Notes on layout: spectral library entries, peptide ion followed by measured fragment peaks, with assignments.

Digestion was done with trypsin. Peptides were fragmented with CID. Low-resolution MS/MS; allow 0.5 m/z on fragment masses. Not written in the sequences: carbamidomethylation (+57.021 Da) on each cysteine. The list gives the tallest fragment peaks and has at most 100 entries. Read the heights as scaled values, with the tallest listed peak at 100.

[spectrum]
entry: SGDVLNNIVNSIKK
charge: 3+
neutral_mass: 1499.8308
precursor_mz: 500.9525
                idx             peak_mz  relative abundance          Annotation
                  1              145.09                   1
                  2              155.20                   1
                  3              183.20                   2
                  4              188.19                   1
                  5              201.21                   3
                  6              215.23                   1
                  7              225.17                   1
                  8              226.29                   1
                  9              229.10                   9
                 10              242.13                   1
                 11              244.20                   6
                 12              245.25                   3
                 13              260.19                  13                  b3
                 14              261.21                   1
                 15              300.24                   2
                 16              302.24                   5
                 17              303.32                   3
                 18              331.28                   4
                 19              332.29                   1
                 20              341.27                   1
                 21              342.31                   6
                 22              343.70                   2
                 23              344.61                   1
                 24              359.30                   4                  b4
                 25              367.35                   7
                 26              368.35                   1
                 27              369.38                   3
                 28              413.46                   3
                 29              415.42                   3
                 30              416.35                   3
                 31              423.39                   2
                 32              426.45                   1
                 33              515.50                  16               y9^2+
                 34              516.28                   1
                 35              528.39                   2
                 36              529.46                   2
                 37              563.33                   2
                 38              572.04                 100              y10^2+
                 39              572.94                   5
                 40              584.43                   7
                 41              585.41                  11
                 42              586.37                   3
                 43              589.42                  30                  y5
                 44              590.46                   1          y5 isotope
                 45              594.08                   1
                 46              595.19                   1
                 47              603.26                   3
                 48              603.98                   4
                 49              609.22                   1
                 50              612.77                   1
                 51              621.62                  59              y11^2+
                 52              622.45                   3
                 53              642.49                   2
                 54              643.44                   1
                 55              650.76                   1
                 56              651.54                   1
                 57              660.45                  29
                 58              669.88                   2
                 59              670.60                   1
                 60              677.32                   2
                 61              679.15                  99              y12^2+
                 62              680.01                   7
                 63              686.38                   7
                 64              687.45                   3
                 65              688.50                   8                  y6
                 66              689.45                   2          y6 isotope
                 67              691.36                   1
                 68              697.56                   2
                 69              698.58                   5
                 70              699.68                   1
                 71              700.47                   2
                 72              701.39                   6
                 73              702.37                   2
                 74              707.67                  32              y13^2+
                 75              708.53                   1
                 76              755.54                   2
                 77              756.52                   5
                 78              757.53                   1
                 79              772.91                   3
                 80              773.54                  42
                 81              799.57                   2
                 82              814.49                   2
                 83              844.47                   1
                 84              845.66                   4
                 85              855.65                   2
                 86              888.55                   9
                 87              902.60                   4
Match confidence: 0.99

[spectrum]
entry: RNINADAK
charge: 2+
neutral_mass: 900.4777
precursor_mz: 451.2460
                idx             peak_mz  relative abundance          Annotation
                  1              129.16                   4
                  2              130.09                   2
                  3              147.06                   5                  y1
                  4              175.20                   1
                  5              182.89                   2
                  6              200.16                   4              y2-H2O
                  7              201.16                   2
                  8              218.19                  27                  y2
                  9              219.18                   3
                 10              222.31                   2
                 11              241.02                   2
                 12              254.26                   3              b2-NH3
                 13              270.41                   1
                 14              271.27                   2                  b2
                 15              275.13                   3
                 16              278.02                   2
                 17              279.10                   2
                 18              282.33                   1
                 19              285.54                   1
                 20              288.28                   3
                 21              293.09                   2
                 22              296.12                   1
                 23              297.34                   2
                 24              309.49                   3
                 25              311.20                   2
                 26              319.20                   3
                 27              322.31                   2
                 28              325.03                   2
                 29              327.27                   2
                 30              328.13                   2
                 31              329.01                   2
                 32              357.30                   4
                 33              358.21                   2
                 34              359.00                   2
                 35              360.28                   2
                 36              362.23                   1
                 37              367.13                   2
                 38              369.28                   2
                 39              371.00                   5
                 40              372.04                   8
                 41              373.03                  38               y7^2+
                 42              373.97                   9
                 43              374.88                   2
                 44              375.86                   2
                 45              376.75                  14
                 46              377.56                   2
                 47              378.39                   2
                 48              379.05                   1
                 49              381.24                   1
                 50              390.90                   2
                 51              457.09                   2
                 52              472.37                   2
                 53              480.24                   2
                 54              492.46                   3
                 55              493.35                   2
                 56              495.84                   5
                 57              496.62                   3
                 58              497.49                   3
                 59              498.35                   7                  b4
                 60              499.22                   3          b4 isotope
                 61              503.20                   2
                 62              527.86                  10
                 63              528.95                   2
                 64              534.91                   2
                 65              538.15                   2
                 66              541.26                   2
                 67              542.56                   2
                 68              544.27                   2
                 69              545.36                   1
                 70              546.47                   1
                 71              547.49                   1
                 72              558.59                   1
                 73              564.51                   1
                 74              569.41                   5                  b5
                 75              570.59                   2          b5 isotope
                 76              572.33                   1
                 77              583.68                   1
                 78              596.50                   6
                 79              597.58                   2
                 80              602.62                   4
                 81              604.08                   2
                 82              606.68                   1
                 83              611.28                   2
                 84              612.51                   2
                 85              613.45                   1
                 86              631.42                   3                  y6
                 87              655.57                   1
                 88              667.35                   5              b6-NH3
                 89              673.55                   5
                 90              674.56                   2
                 91              684.41                 100                  b6
                 92              685.52                  32          b6 isotope
                 93              714.46                   1
                 94              745.53                   2
                 95              755.41                  16                  b7
                 96              756.45                   5          b7 isotope
                 97              757.13                   2
                 98              772.52                   4
                 99              773.49                   4
                100              843.55                   1
Match confidence: 0.98

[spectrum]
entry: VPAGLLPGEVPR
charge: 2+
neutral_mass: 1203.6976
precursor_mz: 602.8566
                idx             peak_mz  relative abundance          Annotation
                  1              175.15                   2
                  2              197.16                   1
                  3              201.16                   1
                  4              226.21                   3
                  5              268.33                   1
                  6              269.24                   2
                  7              271.27                   1
                  8              272.28                   2
                  9              282.28                   1
                 10              284.31                   2
                 11              287.26                   2
                 12              300.24                   1
                 13              304.36                   1
                 14              311.36                   5
                 15              312.37                   2
                 16              319.25                   2
                 17              325.33                   2
                 18              339.28                  11
                 19              340.33                   1
                 20              355.38                   2
                 21              371.38                   5                  y3
                 22              382.39                   2
                 23              383.37                   3
                 24              384.33                   1
                 25              386.32                   2
                 26              393.43                   1
                 27              400.33                   1
                 28              403.28                   2
                 29              409.43                   1
                 30              410.39                   6                  a5
                 31              411.38                   1
                 32              421.31                   3              b5-NH3
                 33              422.32                   1
                 34              424.40                   5
                 35              429.34                   2
                 36              432.32                   2
                 37              434.34                   1
                 38              438.38                   9                  b5
                 39              439.44                   2          b5 isotope
                 40              444.34                   2
                 41              445.39                   2
                 42              452.38                  29
                 43              453.37                   5
                 44              455.32                   1
                 45              463.99                   2
                 46              470.36                   1
                 47              472.37                   1
                 48              473.35                   2
                 49              514.40                   2
                 50              515.30                   5
                 51              516.24                   1
                 52              522.56                   2
                 53              523.42                  11                  a6
                 54              524.38                   3
                 55              525.36                   3
                 56              526.35                   2
                 57              613.49                   1
                 58              625.63                   1
                 59              637.05                   1
                 60              654.43                 100                  y6
                 61              655.41                  23          y6 isotope
                 62              656.34                   3
                 63              657.49                   2
                 64              660.42                  11
                 65              661.43                   6
                 66              662.52                   2
                 67              682.25                   2
                 68              704.50                   5
                 69              705.54                   3
                 70              714.32                   2
                 71              731.77                   2
                 72              732.64                   1
                 73              745.67                   2
                 74              759.50                   9
                 75              760.48                   7
                 76              761.46                   2
                 77              764.84                   2
                 78              767.51                  28                  y7
                 79              768.54                   9          y7 isotope
                 80              801.66                   2
                 81              802.61                   2
                 82              810.76                  11
                 83              811.65                   3
                 84              816.52                   1
                 85              833.56                   2
                 86              834.53                   2                  b9
                 87              835.53                   1          b9 isotope
                 88              872.53                   3
                 89              873.58                   2
                 90              880.61                   4                  y8
                 91              881.65                   1          y8 isotope
                 92              890.50                   7
                 93              891.53                   3
                 94              937.61                   9                  y9
                 95              938.69                   4          y9 isotope
                 96             1003.59                   8
                 97             1004.61                   4
                 98             1008.64                  10                 y10
                 99             1009.64                   4         y10 isotope
                100             1105.71                   1
Match confidence: 0.99

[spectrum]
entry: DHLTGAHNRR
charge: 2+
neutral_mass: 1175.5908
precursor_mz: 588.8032
                idx             peak_mz  relative abundance          Annotation
                  1              175.10                  21                  y1
                  2              223.16                  21
                  3              235.07                  11              b2-H2O
                  4              236.08                   9
                  5              251.20                  52
                  6              252.32                   6
                  7              253.15                  33                  b2
                  8              290.26                  14
                  9              316.33                   6
                 10              348.22                  16              b3-H2O
                 11              352.29                   7
                 12              355.81                   6               y6^2+
                 13              366.23                  26                  b3
                 14              367.21                   6          b3 isotope
                 15              397.48                  12
                 16              402.88                   6
                 17              406.29                  27               y7^2+
                 18              406.98                  13
                 19              409.31                   6
                 20              423.34                   6
                 21              426.39                   6
                 22              427.33                   6              y3-H2O
                 23              428.22                  10              y3-NH3
                 24              431.03                   5
                 25              432.98                   6
                 26              436.43                   5
                 27              444.56                  14
                 28              445.37                  10
                 29              449.27                  13              b4-H2O
                 30              452.57                  11
                 31              453.55                  15
                 32              454.39                  18
                 33              462.66                  34               y8^2+
                 34              463.30                  20
                 35              465.63                   5
                 36              496.38                   8
                 37              500.15                  21
                 38              501.14                  47
                 39              501.79                  30               b9^2+
                 40              504.59                  17
                 41              505.36                  29
                 42              506.20                   9
                 43              507.19                   5
                 44              508.40                  10
                 45              509.38                  38
                 46              510.62                  22
                 47              511.41                   6
                 48              513.63                  83
                 49              514.31                  44
                 50              595.30                   5                  b6
                 51              617.24                   9
                 52              634.37                   5
                 53              636.34                   8              y5-NH3
                 54              637.39                  13
                 55              638.27                   7
                 56              650.40                  11
                 57              653.24                   6
                 58              654.43                   8
                 59              655.31                  12
                 60              693.36                  46              y6-NH3
                 61              694.32                  18      y6-NH3 isotope
                 62              708.31                   5
                 63              710.40                  14                  y6
                 64              711.38                   8          y6 isotope
                 65              716.43                   6
                 66              731.28                  10
                 67              732.38                   9
                 68              733.40                  15
                 69              734.48                   6
                 70              750.46                   7
                 71              751.41                  26
                 72              752.40                  12
                 73              767.49                   6
                 74              769.53                   9
                 75              776.41                  16
                 76              777.43                   9
                 77              793.44                   6              y7-H2O
                 78              794.42                 100              y7-NH3
                 79              795.41                  34      y7-NH3 isotope
                 80              811.46                  25                  y7
                 81              812.36                  10          y7 isotope
                 82              845.50                  10
                 83              846.43                   8                  b8
                 84              864.49                   7
                 85              869.56                   6
                 86              887.49                  39
                 87              888.48                  17
                 88              889.47                   6
                 89              904.50                   7
                 90              905.49                  21
                 91              906.54                  17
                 92              907.50                  30              y8-NH3
                 93              908.51                  14      y8-NH3 isotope
                 94              925.52                   6
                 95              984.48                   5              b9-H2O
                 96             1002.50                  21                  b9
                 97             1003.55                   9          b9 isotope
                 98             1019.59                   7
                 99             1020.51                  12
                100             1021.52                   8
Match confidence: 0.99

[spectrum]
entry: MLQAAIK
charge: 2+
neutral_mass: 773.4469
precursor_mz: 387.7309
                idx             peak_mz  relative abundance          Annotation
                  1              120.08                   1
                  2              129.09                   2
                  3              130.17                   1
                  4              147.08                   3                  y1
                  5              172.12                   8
                  6              193.11                   1
                  7              214.10                   5
                  8              217.14                  42                  a2
                  9              218.10                   2
                 10              221.08                   1
                 11              245.16                  17                  b2
                 12              246.25                   2
                 13              256.74                   2
                 14              260.26                   2                  y2
                 15              295.23                   1
                 16              309.03                   1
                 17              310.03                   1
                 18              402.35                  14                  y4
                 19              403.36                   2          y4 isotope
                 20              462.25                   2
                 21              480.30                   8
                 22              481.32                   3
                 23              512.29                   3              y5-H2O
                 24              513.31                   9              y5-NH3
                 25              514.32                   2      y5-NH3 isotope
                 26              515.26                   3                  b5
                 27              530.31                 100                  y5
                 28              531.30                  20          y5 isotope
                 29              553.22                   5
                 30              554.24                   1
                 31              589.40                   1
                 32              626.41                   1
                 33              627.31                   4
                 34              628.33                   4                  b6
                 35              643.43                  36                  y6
                 36              644.47                  10          y6 isotope
                 37              653.40                   2
Match confidence: 0.99